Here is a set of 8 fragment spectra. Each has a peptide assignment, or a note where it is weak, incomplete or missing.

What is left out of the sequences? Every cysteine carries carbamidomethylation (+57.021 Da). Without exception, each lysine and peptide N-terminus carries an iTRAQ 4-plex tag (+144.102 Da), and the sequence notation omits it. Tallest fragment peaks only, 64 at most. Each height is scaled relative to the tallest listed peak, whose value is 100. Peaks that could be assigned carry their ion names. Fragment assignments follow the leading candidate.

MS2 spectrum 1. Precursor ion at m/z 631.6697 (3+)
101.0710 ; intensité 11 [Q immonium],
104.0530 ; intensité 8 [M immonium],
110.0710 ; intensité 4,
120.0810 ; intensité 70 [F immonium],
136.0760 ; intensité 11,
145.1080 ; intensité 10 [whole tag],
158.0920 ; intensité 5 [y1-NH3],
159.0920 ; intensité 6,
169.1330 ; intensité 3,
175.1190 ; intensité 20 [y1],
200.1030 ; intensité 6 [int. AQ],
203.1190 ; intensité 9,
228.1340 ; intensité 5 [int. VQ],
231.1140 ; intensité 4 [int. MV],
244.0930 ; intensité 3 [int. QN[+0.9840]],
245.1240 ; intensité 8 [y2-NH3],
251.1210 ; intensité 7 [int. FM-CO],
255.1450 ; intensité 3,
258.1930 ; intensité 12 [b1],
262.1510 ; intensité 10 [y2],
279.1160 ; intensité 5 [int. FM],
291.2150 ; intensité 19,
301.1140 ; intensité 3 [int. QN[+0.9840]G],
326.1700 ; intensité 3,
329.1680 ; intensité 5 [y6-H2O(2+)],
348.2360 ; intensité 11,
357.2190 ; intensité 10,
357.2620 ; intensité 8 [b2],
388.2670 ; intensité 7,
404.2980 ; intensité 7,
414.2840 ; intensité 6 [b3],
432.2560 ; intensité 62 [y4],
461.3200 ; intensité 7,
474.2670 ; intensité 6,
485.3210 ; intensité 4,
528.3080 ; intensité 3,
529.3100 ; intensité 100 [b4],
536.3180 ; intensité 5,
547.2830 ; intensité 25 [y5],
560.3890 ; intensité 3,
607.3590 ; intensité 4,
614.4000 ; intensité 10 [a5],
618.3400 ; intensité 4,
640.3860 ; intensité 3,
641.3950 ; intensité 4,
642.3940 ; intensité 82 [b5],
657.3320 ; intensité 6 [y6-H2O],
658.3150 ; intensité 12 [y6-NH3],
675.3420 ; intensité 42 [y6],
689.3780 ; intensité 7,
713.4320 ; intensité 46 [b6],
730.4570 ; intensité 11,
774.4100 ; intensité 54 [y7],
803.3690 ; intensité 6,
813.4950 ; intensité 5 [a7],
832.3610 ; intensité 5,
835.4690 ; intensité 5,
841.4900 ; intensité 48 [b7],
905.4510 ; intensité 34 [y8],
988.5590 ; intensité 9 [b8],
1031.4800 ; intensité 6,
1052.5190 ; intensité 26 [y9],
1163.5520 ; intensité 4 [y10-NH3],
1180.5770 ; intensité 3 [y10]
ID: IVGDLAQFMVQN[+0.9840]GLSR
Chance of being right: 99%

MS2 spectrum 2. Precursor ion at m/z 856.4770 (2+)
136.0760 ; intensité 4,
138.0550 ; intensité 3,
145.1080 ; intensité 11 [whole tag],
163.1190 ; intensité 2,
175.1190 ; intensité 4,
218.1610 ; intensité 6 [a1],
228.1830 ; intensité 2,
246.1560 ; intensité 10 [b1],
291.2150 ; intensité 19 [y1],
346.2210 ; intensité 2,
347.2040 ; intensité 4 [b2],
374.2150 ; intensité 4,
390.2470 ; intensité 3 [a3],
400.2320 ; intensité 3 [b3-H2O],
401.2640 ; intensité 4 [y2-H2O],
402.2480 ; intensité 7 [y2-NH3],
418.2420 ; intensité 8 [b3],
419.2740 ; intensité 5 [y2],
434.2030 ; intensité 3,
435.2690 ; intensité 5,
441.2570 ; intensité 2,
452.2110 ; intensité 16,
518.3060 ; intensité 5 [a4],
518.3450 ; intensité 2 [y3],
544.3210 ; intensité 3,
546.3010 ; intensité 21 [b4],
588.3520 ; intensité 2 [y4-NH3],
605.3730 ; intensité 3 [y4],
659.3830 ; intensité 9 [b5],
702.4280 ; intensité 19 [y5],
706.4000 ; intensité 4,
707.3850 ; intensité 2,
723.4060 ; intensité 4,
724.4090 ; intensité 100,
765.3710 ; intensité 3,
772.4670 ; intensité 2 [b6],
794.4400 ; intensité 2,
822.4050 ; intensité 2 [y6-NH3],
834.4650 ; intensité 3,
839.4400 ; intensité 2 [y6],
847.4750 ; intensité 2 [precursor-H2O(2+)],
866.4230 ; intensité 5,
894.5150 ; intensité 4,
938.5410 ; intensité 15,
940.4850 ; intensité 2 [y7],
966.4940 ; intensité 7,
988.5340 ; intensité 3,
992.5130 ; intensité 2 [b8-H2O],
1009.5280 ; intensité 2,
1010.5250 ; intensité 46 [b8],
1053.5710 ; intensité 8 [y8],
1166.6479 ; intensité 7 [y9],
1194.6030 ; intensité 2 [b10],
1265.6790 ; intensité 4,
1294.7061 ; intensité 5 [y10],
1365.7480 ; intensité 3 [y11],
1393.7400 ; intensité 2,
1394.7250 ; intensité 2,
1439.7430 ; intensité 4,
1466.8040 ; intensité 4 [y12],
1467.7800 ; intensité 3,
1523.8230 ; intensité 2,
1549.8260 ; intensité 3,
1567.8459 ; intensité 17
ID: TTAQLLTDPSVQK with a sodium ion in place of a proton (+21.982 Da) (unlocalised)
Chance of being right: 90%

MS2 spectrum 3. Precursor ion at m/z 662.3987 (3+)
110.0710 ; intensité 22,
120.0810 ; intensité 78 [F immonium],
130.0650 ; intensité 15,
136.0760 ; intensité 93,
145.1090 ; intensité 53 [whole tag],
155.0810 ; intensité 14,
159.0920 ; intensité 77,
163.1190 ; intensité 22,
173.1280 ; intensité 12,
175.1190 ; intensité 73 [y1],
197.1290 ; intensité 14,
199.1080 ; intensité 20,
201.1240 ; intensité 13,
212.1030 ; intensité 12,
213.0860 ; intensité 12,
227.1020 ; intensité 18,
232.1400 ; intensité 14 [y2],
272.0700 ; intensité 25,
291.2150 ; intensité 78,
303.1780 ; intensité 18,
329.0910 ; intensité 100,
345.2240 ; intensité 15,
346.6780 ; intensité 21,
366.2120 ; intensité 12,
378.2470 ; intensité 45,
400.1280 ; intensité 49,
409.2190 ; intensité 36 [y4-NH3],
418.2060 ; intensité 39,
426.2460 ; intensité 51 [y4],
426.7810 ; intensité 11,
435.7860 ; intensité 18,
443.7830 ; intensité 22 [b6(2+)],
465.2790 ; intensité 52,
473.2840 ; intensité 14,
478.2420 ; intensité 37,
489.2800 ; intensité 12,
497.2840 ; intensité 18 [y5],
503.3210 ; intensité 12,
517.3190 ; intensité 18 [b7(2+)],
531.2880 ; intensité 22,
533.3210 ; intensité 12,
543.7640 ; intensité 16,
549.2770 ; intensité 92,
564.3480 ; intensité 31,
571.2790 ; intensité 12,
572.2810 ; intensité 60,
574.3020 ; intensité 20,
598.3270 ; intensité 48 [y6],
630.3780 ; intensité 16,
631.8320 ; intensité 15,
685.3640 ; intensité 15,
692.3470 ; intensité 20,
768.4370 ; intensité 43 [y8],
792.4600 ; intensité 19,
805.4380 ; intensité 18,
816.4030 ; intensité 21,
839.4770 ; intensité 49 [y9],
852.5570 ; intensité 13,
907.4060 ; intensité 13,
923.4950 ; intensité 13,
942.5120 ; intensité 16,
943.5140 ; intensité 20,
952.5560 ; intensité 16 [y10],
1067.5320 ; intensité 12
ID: AKP[+15.9949]VVSFIAGITAPPGR
Chance of being right: 55%
Alternatives: another sequence or form (confidence 45%)

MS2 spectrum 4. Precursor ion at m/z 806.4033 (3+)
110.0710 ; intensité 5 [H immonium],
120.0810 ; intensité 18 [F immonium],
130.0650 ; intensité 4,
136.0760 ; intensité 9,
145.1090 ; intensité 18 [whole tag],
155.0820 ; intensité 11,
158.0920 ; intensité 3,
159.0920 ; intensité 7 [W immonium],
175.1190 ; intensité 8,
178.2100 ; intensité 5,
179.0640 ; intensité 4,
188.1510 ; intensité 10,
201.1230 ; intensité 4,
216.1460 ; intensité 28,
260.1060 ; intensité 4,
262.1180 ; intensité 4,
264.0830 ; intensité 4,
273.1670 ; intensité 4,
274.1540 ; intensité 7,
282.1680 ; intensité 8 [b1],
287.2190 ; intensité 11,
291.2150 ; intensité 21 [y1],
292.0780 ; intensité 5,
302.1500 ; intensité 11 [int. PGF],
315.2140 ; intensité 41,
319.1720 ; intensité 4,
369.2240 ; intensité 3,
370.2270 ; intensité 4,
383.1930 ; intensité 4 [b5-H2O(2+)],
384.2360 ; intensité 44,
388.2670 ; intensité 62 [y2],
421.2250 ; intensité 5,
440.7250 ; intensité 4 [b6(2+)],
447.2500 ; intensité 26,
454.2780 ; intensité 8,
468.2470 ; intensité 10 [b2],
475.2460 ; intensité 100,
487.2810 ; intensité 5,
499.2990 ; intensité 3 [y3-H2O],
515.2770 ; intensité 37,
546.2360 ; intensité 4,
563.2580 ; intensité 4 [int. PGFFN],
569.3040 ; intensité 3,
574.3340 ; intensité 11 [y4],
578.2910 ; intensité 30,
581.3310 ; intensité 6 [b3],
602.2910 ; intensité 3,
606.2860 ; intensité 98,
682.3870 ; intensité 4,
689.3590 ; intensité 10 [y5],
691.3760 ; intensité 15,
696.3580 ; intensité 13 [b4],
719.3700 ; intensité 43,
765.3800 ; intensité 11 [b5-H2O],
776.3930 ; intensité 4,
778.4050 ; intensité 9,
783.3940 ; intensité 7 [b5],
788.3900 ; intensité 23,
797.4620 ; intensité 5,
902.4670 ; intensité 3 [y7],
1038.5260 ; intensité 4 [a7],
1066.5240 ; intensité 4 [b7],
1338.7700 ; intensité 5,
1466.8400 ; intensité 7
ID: HWLDSPWPGFFNVDGEPK isolated at M+1
Chance of being right: 99%

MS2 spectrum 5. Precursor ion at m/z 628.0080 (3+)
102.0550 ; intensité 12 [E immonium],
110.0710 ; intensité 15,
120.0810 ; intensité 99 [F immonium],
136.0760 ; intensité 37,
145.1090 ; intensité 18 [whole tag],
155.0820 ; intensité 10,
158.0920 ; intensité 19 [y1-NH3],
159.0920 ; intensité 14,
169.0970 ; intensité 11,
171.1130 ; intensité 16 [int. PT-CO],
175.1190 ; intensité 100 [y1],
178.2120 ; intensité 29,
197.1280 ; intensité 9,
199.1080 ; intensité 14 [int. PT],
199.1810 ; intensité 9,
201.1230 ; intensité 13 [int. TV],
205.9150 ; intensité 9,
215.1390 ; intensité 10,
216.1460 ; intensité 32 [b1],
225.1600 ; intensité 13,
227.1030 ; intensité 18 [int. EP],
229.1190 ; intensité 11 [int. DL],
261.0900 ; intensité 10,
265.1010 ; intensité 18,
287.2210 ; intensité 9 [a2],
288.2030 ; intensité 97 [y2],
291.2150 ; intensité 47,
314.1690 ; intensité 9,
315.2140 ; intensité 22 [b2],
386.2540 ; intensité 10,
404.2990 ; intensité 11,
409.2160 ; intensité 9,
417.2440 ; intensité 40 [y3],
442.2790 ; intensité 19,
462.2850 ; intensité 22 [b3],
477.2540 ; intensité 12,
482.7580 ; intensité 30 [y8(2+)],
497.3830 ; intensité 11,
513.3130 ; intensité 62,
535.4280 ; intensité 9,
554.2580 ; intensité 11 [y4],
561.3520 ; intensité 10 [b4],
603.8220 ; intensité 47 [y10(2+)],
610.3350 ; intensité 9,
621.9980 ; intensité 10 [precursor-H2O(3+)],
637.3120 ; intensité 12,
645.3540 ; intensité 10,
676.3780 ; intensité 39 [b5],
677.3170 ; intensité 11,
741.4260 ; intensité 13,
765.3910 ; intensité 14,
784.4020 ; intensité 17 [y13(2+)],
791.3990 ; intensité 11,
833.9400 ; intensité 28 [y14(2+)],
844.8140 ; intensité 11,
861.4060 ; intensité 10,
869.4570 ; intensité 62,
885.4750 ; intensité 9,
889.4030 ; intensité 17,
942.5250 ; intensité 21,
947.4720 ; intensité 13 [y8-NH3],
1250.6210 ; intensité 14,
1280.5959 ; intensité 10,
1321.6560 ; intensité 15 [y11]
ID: AVFVDLEPTVIDEIR plus a sodium ion in place of a proton (+21.982 Da), site not determined
Chance of being right: 90%

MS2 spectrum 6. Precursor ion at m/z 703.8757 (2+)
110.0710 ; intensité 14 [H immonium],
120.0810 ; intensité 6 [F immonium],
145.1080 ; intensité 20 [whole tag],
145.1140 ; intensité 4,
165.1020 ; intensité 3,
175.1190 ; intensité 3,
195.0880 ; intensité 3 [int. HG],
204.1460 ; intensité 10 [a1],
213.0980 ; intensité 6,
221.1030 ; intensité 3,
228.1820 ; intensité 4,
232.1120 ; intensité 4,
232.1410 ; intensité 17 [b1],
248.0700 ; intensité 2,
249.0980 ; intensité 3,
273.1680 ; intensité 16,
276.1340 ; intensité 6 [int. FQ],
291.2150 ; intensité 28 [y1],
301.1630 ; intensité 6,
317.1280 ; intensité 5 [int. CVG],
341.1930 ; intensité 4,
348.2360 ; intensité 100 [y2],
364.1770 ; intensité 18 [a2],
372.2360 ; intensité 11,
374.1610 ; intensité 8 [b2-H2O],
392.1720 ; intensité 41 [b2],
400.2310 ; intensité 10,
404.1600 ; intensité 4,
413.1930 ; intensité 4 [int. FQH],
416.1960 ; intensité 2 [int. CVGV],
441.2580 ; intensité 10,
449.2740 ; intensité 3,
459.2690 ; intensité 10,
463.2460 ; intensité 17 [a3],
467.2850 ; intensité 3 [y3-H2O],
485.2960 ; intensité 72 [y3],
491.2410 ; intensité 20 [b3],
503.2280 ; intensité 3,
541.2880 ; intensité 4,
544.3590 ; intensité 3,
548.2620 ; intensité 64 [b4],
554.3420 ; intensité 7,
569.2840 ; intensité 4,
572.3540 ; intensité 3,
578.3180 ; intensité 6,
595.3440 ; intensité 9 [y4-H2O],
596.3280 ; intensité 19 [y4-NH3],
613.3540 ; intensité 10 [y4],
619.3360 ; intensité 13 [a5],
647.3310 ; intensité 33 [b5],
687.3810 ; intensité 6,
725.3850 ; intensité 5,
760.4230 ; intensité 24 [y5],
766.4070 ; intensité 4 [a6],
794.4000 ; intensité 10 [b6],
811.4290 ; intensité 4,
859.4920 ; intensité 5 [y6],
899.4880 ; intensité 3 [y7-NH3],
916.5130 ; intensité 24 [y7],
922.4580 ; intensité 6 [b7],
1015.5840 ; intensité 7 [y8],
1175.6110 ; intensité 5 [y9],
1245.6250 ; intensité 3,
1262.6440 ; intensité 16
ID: SCVGVFQHGK
Chance of being right: 99%

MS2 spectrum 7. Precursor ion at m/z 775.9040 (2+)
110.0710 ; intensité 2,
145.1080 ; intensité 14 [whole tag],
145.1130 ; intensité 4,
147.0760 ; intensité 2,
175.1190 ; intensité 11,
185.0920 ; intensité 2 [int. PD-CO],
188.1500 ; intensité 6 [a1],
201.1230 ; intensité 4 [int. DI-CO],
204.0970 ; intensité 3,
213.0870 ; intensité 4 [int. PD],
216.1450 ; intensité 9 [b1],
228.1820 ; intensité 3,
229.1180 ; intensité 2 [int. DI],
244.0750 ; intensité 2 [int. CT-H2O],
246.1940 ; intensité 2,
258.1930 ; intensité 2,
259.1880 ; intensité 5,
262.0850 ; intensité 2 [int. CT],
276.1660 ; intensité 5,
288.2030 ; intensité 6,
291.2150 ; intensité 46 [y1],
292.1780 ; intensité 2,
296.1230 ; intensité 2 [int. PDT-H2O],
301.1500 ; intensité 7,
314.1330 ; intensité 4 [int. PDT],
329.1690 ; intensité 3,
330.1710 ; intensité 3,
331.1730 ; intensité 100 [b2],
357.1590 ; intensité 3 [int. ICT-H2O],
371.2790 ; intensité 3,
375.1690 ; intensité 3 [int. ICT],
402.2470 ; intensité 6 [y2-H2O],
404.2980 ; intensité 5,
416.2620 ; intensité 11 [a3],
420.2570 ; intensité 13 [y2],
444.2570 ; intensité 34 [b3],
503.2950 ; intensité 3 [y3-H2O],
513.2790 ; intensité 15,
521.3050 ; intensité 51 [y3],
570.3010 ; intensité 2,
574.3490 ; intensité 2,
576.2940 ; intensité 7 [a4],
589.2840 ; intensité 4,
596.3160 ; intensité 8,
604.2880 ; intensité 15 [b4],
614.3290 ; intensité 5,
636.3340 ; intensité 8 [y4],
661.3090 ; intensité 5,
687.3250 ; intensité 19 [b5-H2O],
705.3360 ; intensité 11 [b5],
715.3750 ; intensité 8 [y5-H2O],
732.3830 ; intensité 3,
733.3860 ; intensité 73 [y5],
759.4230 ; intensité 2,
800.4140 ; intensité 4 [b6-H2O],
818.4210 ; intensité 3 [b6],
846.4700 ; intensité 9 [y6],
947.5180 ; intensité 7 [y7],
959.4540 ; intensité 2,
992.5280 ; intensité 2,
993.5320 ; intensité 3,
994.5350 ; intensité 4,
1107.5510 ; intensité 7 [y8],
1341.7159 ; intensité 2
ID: ADICTLPDTEK
Chance of being right: 99%

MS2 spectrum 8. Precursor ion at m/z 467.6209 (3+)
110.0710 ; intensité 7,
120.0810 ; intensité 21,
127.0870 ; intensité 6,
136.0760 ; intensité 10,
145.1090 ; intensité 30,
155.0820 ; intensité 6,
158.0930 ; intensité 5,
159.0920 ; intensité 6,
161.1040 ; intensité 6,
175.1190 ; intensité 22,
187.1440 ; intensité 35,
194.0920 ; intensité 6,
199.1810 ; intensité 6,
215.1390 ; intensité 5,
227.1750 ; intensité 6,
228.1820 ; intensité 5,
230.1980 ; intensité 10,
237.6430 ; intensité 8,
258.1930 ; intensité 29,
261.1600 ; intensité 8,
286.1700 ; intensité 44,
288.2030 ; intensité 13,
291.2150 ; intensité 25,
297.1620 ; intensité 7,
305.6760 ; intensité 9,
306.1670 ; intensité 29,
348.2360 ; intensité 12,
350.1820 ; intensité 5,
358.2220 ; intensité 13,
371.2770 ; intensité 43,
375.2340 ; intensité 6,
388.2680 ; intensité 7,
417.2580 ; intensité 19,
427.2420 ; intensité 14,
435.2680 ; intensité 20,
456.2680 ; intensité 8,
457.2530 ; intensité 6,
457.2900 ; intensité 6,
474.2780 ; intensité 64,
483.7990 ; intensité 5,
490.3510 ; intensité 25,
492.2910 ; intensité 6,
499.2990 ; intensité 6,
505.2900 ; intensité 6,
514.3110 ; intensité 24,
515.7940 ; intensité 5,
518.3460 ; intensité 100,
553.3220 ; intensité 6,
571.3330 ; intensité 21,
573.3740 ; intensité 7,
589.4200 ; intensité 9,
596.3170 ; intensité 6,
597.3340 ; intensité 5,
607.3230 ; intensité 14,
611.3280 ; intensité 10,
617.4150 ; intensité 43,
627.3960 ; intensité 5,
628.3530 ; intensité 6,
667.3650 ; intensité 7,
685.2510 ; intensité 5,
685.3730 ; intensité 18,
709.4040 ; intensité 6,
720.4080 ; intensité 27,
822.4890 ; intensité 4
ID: none found

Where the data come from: The sample is from Mus musculus. Experimental condition: material: sperm; itraq mix: Cmtm4 knockout and wild type. Protease for the digest: trypsin. The instrument used was Q Exactive.